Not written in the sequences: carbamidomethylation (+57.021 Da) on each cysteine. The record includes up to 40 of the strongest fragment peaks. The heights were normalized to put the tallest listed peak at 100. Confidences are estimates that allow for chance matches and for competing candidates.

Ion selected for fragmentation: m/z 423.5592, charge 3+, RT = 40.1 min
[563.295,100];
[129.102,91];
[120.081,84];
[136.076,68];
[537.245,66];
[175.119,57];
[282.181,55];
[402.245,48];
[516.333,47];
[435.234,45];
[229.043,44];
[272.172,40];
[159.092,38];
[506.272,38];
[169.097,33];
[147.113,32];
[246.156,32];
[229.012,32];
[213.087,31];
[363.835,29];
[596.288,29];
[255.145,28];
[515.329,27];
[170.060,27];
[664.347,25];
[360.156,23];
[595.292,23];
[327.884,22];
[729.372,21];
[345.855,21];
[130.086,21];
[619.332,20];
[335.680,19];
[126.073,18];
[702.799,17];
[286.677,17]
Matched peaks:
* 120.081 = imm. F
* 136.076 = imm. Y
* 175.119 = y1
* 255.145 = y2-17
* 272.172 = y2
* 435.234 = y3
* 506.272 = y4
* 563.295 = y5
* 664.347 = y6
Proposed peptide: KVEFTTGAYPR
Certainty: 99%
Alternative assignments: none
Chemical formula: C58H89N15O17; Bonds covered: 6 of 10; Precursor neutral mass: 1267.656 Da; Residues whose order the peaks leave open: K1-T5

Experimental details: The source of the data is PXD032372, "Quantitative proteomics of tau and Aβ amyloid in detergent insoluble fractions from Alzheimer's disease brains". This one is from Homo sapiens. Conditions of this sample: material: frontal cortex; clinical group: Alzheimer's disease. Digested with trypsin. The peptide ions were fragmented by HCD; the mass spectrometer was Orbitrap Eclipse.